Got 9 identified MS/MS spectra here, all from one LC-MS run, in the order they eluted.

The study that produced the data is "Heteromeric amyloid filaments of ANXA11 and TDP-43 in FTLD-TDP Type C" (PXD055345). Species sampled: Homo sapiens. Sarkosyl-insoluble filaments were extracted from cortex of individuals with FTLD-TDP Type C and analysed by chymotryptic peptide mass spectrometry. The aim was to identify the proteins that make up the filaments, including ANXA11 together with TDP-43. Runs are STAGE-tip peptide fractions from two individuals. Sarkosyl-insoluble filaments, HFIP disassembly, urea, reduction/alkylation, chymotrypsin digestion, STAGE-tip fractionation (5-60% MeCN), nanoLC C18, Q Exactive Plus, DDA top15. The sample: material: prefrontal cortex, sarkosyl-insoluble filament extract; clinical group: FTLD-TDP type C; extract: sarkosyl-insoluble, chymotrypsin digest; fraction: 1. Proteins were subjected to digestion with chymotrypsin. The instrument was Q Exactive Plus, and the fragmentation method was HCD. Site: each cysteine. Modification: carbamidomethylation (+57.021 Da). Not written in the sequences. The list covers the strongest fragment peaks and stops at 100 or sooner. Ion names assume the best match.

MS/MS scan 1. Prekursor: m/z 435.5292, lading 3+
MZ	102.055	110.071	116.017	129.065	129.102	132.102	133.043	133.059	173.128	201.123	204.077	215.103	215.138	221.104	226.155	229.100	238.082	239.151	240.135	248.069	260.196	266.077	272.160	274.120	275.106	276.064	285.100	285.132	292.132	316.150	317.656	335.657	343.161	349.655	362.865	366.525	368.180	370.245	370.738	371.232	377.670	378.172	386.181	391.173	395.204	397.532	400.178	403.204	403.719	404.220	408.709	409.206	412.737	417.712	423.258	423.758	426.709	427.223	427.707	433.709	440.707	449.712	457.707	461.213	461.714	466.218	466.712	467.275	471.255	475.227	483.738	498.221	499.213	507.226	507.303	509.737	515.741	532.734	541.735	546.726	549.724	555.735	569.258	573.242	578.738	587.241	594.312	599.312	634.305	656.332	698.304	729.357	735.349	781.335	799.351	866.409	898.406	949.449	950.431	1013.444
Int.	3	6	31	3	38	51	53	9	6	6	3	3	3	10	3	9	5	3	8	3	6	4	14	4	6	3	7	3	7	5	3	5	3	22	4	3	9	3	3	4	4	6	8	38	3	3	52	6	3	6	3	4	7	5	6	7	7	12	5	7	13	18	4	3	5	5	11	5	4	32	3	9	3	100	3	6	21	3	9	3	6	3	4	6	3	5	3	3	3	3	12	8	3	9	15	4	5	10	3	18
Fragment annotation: 102.055 [imm(E)], 110.071 [imm(H)], 132.102 [y1], 133.043 [imm(C(cam))], 173.128 [internal TV-CO], 201.123 [internal TV], 215.103 [internal VD], 221.104 [b3^2+], 248.069 [internal DC-CO], 274.120 [y2-H2O], 276.064 [internal DC], 285.100 [b2], 285.132 [b4^2+], 292.132 [y2], 316.150 [internal TVD], 349.655 [b5^2+], 391.173 [b6-H2O^2+], 400.178 [b6^2+], 440.707 [b7-H2O^2+], 449.712 [b7^2+], 498.221 [b8-H2O^2+], 507.226 [b8^2+], 569.258 [b4], 587.241 [b9^2+], 634.305 [b5-CH4SO], 698.304 [b5], 735.349 [b6-CH4SO], 781.335 [b6-H2O], 799.351 [b6], 949.449 [b8-CH4SO], 1013.444 [b8]
Shortlist: {"M[Oxidation]HRQETVDCL": "98%"}

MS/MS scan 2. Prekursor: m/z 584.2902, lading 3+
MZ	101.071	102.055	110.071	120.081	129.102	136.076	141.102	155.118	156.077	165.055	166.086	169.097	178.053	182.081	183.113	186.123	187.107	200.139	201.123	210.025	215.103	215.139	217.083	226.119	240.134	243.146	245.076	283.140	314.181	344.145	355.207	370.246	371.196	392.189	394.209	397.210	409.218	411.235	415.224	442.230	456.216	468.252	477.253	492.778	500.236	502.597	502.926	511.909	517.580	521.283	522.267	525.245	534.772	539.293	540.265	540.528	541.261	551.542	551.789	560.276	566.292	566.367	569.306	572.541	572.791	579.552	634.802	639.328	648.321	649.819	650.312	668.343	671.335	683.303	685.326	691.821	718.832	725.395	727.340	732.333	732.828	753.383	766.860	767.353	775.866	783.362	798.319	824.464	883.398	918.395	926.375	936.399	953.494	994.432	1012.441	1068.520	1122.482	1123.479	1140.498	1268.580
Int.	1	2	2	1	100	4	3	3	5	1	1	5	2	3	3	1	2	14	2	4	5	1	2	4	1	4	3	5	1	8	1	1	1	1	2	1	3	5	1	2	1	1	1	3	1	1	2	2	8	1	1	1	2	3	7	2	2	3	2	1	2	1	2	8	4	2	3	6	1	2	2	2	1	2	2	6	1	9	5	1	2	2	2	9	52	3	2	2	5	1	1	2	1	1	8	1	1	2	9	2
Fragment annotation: 101.071 [imm(Q)], 102.055 [imm(E)], 136.076 [imm(Y)], 182.081 [y1], 183.113 [b2-NH3], 200.139 [b2], 283.140 [internal PAN], 314.181 [internal ANK], 344.145 [internal DEV], 392.189 [y3-NH3], 409.218 [y3], 411.235 [internal KPAN], 517.580 [y13^3+], 539.293 [internal PANKQ], 560.276 [y14^3+], 634.802 [y10^2+], 639.328 [y5], 683.303 [y11-NH3^2+], 691.821 [y11^2+], 718.832 [y12-NH3^2+], 727.340 [y12^2+], 766.860 [y13-H2O^2+], 767.353 [y13-NH3^2+], 775.866 [y13^2+], 883.398 [y7], 994.432 [y8-H2O], 1012.441 [y8], 1122.482 [y9-H2O], 1123.479 [y9-NH3], 1140.498 [y9]
Shortlist: {"AKPANKQEDEVMRAY isolated at M+1": "99%"}

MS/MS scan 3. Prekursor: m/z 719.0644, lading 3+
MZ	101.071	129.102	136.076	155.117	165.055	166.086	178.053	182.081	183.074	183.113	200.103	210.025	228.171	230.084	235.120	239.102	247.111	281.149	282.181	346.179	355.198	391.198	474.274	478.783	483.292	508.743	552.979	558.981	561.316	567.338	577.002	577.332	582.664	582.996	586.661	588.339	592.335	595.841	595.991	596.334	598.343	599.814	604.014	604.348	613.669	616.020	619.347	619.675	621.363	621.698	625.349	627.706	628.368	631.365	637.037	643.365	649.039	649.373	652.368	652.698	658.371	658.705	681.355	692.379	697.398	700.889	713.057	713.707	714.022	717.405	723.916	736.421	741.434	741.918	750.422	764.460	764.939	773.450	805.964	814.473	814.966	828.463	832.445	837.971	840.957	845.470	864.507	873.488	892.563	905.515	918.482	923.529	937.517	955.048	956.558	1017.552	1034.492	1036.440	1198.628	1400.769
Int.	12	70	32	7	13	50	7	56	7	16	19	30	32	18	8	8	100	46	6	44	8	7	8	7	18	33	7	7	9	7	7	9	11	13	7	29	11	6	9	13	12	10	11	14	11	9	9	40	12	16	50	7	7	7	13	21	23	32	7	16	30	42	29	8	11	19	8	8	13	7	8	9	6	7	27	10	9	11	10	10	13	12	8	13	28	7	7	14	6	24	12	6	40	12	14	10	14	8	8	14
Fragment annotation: 101.071 [imm(Q)], 136.076 [imm(Y)], 182.081 [y1], 183.113 [b2-CH4SO], 247.111 [b2], 281.149 [y2], 282.181 [b3-CH4SO], 346.179 [b3], 355.198 [internal PGSI], 391.198 [y3-H2O], 474.274 [b4], 478.783 [b9^2+], 483.292 [internal PGSIK], 595.841 [b11^2+], 599.814 [y10^2+], 697.398 [precursor-CH4SO^3+], 713.057 [precursor-NH3^3+], 723.916 [b13^2+], 764.460 [b8-CH4SO], 764.939 [b14-NH3^2+], 773.450 [b14^2+], 828.463 [b8], 832.445 [y15-NH3^2+], 837.971 [b15^2+], 840.957 [y15^2+], 873.488 [b16^2+], 892.563 [b9-CH4SO], 937.517 [b17^2+], 956.558 [b9], 1198.628 [y10]
Shortlist: {"VM[Oxidation]VKPGSIKPHQKVEAQVY isolated at M+1": "99%"}

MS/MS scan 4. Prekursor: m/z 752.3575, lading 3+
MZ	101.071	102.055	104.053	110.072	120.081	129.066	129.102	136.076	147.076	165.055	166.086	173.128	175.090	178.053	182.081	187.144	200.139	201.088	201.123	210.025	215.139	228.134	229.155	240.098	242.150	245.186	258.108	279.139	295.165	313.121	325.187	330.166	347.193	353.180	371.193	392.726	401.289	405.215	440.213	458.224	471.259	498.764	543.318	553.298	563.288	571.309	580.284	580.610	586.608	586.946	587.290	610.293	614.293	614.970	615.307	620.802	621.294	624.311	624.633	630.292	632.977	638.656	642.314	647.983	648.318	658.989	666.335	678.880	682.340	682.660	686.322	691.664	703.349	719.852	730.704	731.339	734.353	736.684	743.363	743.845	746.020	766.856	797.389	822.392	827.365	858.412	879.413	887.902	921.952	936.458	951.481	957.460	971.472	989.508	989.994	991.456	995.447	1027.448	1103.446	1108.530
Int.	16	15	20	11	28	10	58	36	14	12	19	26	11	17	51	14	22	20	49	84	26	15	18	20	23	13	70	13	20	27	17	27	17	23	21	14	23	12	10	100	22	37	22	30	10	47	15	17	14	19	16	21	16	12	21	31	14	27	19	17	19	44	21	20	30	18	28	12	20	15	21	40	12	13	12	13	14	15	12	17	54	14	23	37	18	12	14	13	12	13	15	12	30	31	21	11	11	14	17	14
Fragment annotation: 102.055 [a1], 104.053 [imm(M)], 136.076 [imm(Y)], 182.081 [y1], 279.139 [b4^2+], 313.121 [y2], 392.726 [b6^2+], 498.764 [b8^2+], 563.288 [b9^2+], 620.802 [b10^2+], 686.322 [b11^2+], 746.020 [precursor-H2O^3+], 822.392 [b14^2+], 879.413 [b15^2+], 971.472 [b17^2+], 1108.530 [b9-NH3]
Shortlist: {"ERRDVKPDEDMSGKNIAMY isolated at M+1": "99%"}

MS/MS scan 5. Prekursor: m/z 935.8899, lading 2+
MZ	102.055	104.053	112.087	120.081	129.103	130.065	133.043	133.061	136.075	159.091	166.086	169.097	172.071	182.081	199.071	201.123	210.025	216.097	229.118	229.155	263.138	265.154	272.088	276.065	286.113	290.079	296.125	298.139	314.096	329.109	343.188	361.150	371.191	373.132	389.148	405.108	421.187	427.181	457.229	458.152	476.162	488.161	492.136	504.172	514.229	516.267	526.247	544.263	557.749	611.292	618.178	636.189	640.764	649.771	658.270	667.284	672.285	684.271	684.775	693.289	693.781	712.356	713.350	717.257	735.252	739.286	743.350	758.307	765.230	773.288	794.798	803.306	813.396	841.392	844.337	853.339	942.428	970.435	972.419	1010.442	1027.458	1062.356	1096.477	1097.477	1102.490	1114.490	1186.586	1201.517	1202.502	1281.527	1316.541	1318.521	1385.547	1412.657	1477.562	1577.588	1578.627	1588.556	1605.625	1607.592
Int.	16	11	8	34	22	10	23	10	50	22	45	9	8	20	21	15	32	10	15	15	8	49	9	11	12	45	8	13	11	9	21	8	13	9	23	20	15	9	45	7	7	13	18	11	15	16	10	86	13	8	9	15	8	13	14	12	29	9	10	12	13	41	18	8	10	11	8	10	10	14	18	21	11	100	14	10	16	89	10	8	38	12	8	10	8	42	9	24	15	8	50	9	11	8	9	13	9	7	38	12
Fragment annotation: 102.055 [imm(E)], 112.087 [imm(R-NH3)], 120.081 [imm(F)], 133.043 [imm(C(cam))], 159.091 [imm(W)], 166.086 [y1], 169.097 [internal PA], 201.123 [internal EV-CO], 229.118 [internal EV], 265.154 [y2], 276.065 [internal DC], 290.079 [internal CE], 298.139 [internal PAE], 343.188 [b2], 389.148 [internal CEV], 405.108 [internal DCE], 427.181 [internal PAEE], 457.229 [b3], 492.136 [internal SDCE], 504.172 [internal DCEV], 514.229 [b9^2+], 516.267 [a4], 526.247 [b4-H2O], 544.263 [b4], 557.749 [b10^2+], 649.771 [b12-H2O^2+], 712.356 [b6], 794.798 [b14-NH3^2+], 803.306 [b14^2+], 813.396 [a7], 841.392 [b7], 844.337 [b15-NH3^2+], 970.435 [b8], 1010.442 [b9-NH3], 1027.458 [b9], 1096.477 [b10-H2O], 1097.477 [b10-NH3], 1114.490 [b10], 1201.517 [b11], 1316.541 [b12], 1605.625 [b14]
Shortlist: {"RWNSPAEEGSSDCEVF isolated at M+1": "99%"}

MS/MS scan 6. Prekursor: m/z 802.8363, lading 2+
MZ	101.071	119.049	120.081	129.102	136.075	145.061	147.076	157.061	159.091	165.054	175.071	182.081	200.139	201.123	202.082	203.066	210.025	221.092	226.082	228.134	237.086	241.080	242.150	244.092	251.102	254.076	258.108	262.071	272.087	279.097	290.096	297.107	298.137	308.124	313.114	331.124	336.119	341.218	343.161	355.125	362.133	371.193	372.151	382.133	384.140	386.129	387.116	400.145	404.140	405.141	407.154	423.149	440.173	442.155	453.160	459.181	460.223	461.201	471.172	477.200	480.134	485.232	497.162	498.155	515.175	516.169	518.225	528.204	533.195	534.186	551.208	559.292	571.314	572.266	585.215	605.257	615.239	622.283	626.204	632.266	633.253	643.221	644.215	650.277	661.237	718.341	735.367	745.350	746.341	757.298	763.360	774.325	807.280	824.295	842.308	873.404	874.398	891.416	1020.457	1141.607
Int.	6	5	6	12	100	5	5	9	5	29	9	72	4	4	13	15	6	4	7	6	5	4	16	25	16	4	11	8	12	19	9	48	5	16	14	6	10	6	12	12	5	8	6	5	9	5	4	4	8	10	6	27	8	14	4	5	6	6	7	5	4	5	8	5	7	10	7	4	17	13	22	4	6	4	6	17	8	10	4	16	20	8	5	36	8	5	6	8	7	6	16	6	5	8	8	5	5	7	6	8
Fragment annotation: 101.071 [imm(Q)], 136.075 [imm(Y)], 145.061 [b2], 147.076 [internal SS-CO], 157.061 [internal SS-H2O], 175.071 [internal SS], 182.081 [y1], 200.139 [internal QV-CO], 202.082 [internal NS], 203.066 [internal SD], 221.092 [internal GY], 228.134 [internal QV], 242.150 [internal LQ], 244.092 [internal DQ], 258.108 [internal QE], 272.087 [internal SSD-H2O], 279.097 [y2-H2O], 290.096 [internal SSD], 297.107 [y2], 308.124 [b3], 313.114 [internal ENS-H2O], 331.124 [internal ENS], 336.119 [internal GYD], 341.218 [internal QVL], 343.161 [internal DQV], 371.193 [internal LQE], 372.151 [internal QEN], 384.140 [y3], 404.140 [internal NSSD], 405.141 [b4-H2O], 407.154 [internal YDQ], 423.149 [b4], 453.160 [y4-H2O], 459.181 [internal QENS], 471.172 [y4], 485.232 [internal LQEN], 533.195 [b5-H2O], 534.186 [b5-NH3], 551.208 [b5], 585.215 [y5], 622.283 [a6], 632.266 [b6-H2O], 633.253 [b6-NH3], 650.277 [b6], 735.367 [a7], 745.350 [b7-H2O], 746.341 [b7-NH3], 763.360 [b7], 842.308 [y7], 873.404 [b8-H2O], 874.398 [b8-NH3], 891.416 [b8], 1020.457 [b9]
Shortlist: {"SGYDQVLQENSSDY": "99%"}

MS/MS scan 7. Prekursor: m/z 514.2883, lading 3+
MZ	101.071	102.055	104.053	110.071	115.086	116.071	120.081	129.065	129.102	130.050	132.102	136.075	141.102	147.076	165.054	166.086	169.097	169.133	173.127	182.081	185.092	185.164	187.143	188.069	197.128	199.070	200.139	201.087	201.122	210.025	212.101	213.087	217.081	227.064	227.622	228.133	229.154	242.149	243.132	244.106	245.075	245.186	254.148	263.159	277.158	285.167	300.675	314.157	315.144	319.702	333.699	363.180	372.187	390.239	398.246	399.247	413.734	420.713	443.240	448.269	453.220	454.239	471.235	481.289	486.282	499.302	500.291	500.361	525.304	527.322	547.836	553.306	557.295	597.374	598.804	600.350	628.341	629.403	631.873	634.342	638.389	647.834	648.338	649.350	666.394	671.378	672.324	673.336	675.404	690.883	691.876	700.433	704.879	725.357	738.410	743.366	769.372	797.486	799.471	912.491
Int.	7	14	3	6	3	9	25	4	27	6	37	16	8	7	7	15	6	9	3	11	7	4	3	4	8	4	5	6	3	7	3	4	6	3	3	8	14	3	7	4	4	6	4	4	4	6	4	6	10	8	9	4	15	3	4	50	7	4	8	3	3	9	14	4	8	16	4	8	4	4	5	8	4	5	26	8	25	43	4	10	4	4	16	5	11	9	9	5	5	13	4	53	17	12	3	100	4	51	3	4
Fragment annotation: 101.071 [a2], 102.055 [imm(E)], 129.065 [b2], 132.102 [y1], 141.102 [internal PA-CO], 169.097 [internal PA], 185.092 [internal DP-CO], 201.087 [internal AE], 213.087 [internal DP], 217.081 [internal ED-CO], 227.064 [internal ED-H2O], 245.075 [internal ED], 245.186 [y2], 285.167 [b3], 363.180 [b7-H2O^2+], 372.187 [b7^2+], 390.239 [y7-H2O^2+], 398.246 [b4], 399.247 [y7^2+], 420.713 [b8^2+], 454.239 [internal PAER], 481.289 [b5-H2O], 499.302 [b5], 553.306 [internal PAERV], 598.804 [b11^2+], 628.341 [b6], 629.403 [y5], 648.338 [b12^2+], 666.394 [internal PAERVL], 700.433 [y6], 704.879 [b13^2+], 725.357 [b7-H2O], 743.366 [b7], 797.486 [y7]
Shortlist: {"AGRLTEDPAERVLL isolated at M+1": "99%"}

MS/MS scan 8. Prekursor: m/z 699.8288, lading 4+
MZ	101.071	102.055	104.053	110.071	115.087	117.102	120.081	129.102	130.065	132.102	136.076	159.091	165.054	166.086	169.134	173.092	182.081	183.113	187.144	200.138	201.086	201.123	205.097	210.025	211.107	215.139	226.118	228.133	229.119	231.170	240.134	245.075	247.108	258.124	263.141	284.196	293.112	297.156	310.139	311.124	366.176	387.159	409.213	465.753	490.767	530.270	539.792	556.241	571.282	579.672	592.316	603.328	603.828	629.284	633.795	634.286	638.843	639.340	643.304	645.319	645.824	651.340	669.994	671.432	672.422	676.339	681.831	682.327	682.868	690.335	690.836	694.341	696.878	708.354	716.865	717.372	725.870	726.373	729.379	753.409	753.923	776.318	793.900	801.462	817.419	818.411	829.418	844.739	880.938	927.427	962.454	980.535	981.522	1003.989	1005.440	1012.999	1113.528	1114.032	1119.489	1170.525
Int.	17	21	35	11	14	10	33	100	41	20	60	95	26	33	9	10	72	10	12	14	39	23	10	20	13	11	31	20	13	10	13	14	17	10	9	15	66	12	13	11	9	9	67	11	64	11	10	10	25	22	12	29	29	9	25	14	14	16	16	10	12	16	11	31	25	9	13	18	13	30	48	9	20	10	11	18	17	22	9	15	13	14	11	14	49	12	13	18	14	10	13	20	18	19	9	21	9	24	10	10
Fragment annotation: 101.071 [imm(Q)], 102.055 [imm(E)], 104.053 [imm(M)], 110.071 [imm(H)], 129.102 [b2^2+], 136.076 [imm(Y)], 159.091 [imm(W)], 182.081 [y1], 228.133 [b4-NH3^2+], 240.134 [internal AAP], 293.112 [y2-H2O], 297.156 [internal APQ], 310.139 [internal PPD], 311.124 [y2], 490.767 [b10^2+], 592.316 [b5-NH3], 603.328 [b12^2+], 603.828 [b12^2+ isotope], 638.843 [b13^2+], 639.340 [b13^2+ isotope], 716.865 [b15-H2O^2+], 717.372 [b15-NH3^2+], 725.870 [b15^2+], 726.373 [b15^2+ isotope], 980.535 [b10], 1003.989 [b20-NH3^2+], 1113.528 [b22^2+], 1114.032 [b22^2+ isotope]
Shortlist: {"KKQSHAASAAPQASSPPDYTMAWAEY isolated at M+3": "85%", "another sequence or form": "15%"}

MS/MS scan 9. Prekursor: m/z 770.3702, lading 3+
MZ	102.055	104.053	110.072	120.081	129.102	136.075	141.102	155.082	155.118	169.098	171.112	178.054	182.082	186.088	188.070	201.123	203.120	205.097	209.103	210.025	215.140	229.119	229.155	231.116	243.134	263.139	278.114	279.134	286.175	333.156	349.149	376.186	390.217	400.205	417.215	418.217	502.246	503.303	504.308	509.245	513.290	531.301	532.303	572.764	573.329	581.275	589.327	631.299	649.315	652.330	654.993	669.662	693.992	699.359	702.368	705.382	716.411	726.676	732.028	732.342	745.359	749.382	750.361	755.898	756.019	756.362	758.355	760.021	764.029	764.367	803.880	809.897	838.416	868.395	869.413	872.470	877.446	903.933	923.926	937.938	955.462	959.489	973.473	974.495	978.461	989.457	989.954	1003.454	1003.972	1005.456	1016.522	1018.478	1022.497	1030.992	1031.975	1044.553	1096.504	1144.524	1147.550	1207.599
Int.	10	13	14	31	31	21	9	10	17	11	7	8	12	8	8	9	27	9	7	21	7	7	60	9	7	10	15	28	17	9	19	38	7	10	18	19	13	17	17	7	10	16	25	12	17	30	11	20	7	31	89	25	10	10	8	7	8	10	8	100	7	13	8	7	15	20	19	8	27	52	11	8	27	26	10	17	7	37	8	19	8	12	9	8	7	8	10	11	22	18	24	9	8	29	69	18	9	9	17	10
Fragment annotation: 102.055 [imm(E)], 104.053 [imm(M)], 203.120 [a2], 229.155 [y2], 231.116 [b2], 286.175 [y3], 417.215 [y4], 502.246 [b4], 572.764 [b10-NH3^2+], 581.275 [b10^2+], 652.330 [y12^2+], 654.993 [y18^3+], 702.368 [y6], 764.029 [precursor-H2O^3+], 764.367 [precursor-NH3^3+], 803.880 [b15^2+], 809.897 [y15^2+], 838.416 [y16^2+], 868.395 [b16^2+], 872.470 [y8], 903.933 [y17^2+], 937.938 [b17-NH3^2+], 959.489 [y9], 973.473 [y18-NH3^2+], 1003.454 [b18-NH3^2+], 1005.456 [b9], 1016.522 [y10], 1030.992 [y19-NH3^2+], 1031.975 [b19-NH3^2+], 1096.504 [y20-NH3^2+], 1144.524 [b10-NH3], 1147.550 [y11]
Shortlist: {"VMDRMGSVERMGSGIERMGPL isolated at M+1": "99%"}